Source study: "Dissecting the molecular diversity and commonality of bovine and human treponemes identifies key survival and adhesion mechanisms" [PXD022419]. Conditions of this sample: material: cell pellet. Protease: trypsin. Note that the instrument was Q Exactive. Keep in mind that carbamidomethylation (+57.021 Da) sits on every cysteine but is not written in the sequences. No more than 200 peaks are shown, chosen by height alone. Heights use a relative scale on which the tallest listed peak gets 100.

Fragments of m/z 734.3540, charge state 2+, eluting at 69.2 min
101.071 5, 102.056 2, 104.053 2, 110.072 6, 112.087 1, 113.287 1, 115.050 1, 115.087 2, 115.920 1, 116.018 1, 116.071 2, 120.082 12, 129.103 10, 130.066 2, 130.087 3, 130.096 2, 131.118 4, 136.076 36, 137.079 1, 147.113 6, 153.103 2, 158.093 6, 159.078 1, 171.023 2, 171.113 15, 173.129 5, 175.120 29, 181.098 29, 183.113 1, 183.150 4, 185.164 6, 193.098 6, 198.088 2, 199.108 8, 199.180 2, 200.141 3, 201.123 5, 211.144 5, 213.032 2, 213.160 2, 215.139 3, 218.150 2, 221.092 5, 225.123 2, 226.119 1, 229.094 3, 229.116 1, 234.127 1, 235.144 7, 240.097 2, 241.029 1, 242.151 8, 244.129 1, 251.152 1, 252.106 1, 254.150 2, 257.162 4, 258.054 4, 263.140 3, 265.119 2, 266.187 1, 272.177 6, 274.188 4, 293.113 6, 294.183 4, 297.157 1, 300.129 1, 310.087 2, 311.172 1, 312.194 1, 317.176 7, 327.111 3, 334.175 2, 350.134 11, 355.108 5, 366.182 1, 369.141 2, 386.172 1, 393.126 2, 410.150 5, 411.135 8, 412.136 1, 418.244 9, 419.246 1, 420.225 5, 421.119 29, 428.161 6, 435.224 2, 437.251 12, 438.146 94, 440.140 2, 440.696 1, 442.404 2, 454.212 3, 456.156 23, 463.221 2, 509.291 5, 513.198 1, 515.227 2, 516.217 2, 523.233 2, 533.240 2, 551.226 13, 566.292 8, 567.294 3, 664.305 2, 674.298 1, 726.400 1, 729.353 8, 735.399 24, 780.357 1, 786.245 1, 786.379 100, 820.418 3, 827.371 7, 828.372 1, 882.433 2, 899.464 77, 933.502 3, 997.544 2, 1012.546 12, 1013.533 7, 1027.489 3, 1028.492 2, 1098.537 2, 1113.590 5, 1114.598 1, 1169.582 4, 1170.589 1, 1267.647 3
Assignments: y6 (786.379), b4-18 (438.146), y7 (899.464), immonium Y (136.076), int. PT-18 (181.098), y1 (175.120), b4 (456.156), int. LG (171.113), b5-18 (551.226), y8 (1012.546), y3 (437.251), int. GYE (350.134), int. PT (199.108), y5 (729.353), y4 (566.292), int. YV-28 (235.144), int. YE (293.113), y1-17 (158.093), a4 (428.161), int. GY-28 (193.098), b3 (355.108), y9 (1113.590), y3-17 (420.225), int. GY (221.092), int. PTL-18 (294.183), b2 (258.054), y2-17 (257.162), y2 (274.188), int. TL (215.139), a3 (327.111), y4 iso1 (567.294), int. YV (263.140), b6-18 (664.305), y7-17 (882.433), immonium E (102.056), int. LGYE (463.221), int. LGY (334.175), int. YE-28 (265.119), int. PTL (312.194), b2-17 (241.029), int. GYEY (513.198), immonium Y iso1 (137.079), immonium R-17 (112.087), y9 iso1 (1114.598)
Proposed peptide: CN[Ammonia-loss]PTLLGYEYVR
Confidence: 0.75
Precursor neutral mass: 1466.693 Da